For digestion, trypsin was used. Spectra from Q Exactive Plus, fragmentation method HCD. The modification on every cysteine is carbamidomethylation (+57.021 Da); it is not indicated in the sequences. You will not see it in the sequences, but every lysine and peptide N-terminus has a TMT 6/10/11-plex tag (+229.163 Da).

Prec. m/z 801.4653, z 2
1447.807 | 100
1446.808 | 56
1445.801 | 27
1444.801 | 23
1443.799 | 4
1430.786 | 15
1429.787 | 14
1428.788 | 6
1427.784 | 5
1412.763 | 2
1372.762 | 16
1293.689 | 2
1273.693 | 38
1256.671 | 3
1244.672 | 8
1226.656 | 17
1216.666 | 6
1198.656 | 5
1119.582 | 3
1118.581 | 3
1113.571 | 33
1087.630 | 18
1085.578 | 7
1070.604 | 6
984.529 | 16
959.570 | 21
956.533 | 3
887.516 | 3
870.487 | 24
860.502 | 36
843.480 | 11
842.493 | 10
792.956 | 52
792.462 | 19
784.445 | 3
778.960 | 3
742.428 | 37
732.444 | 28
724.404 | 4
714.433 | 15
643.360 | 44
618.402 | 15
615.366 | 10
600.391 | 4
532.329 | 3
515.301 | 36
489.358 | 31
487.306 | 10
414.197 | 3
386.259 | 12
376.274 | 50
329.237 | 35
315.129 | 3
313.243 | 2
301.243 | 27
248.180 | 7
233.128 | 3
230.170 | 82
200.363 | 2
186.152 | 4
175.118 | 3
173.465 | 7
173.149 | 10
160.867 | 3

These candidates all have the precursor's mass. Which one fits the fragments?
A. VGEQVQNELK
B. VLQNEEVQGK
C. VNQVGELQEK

A fits best.

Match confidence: 0.99
Annotated peaks:
y1+ 376.274
y2+ 489.358
y3+ 618.402
y4+ 732.444
y5+ 860.502
y6+ 959.570
y7+ 1087.630
y8+ 1216.666
y9+ 1273.693
b1+ 329.237
b2+ 386.259
b3+ 515.301
b4+ 643.360
b5+ 742.428
b6+ 870.487
b7+ 984.529
b8+ 1113.571
b9+ 1226.656
y3-H2O+ 600.391
y4-H2O+ 714.433
y5-H2O+ 842.493
y5-NH3+ 843.480
y7-NH3+ 1070.604
y8-H2O+ 1198.656
y9-NH3+ 1256.671
a1+ 301.243
a3+ 487.306
a4+ 615.366
a7+ 956.533
a8+ 1085.578
precursor-H2O++ 792.462
precursor-NH3++ 792.956
int GEQ 315.129
int GEQV 414.197
intact tag 230.170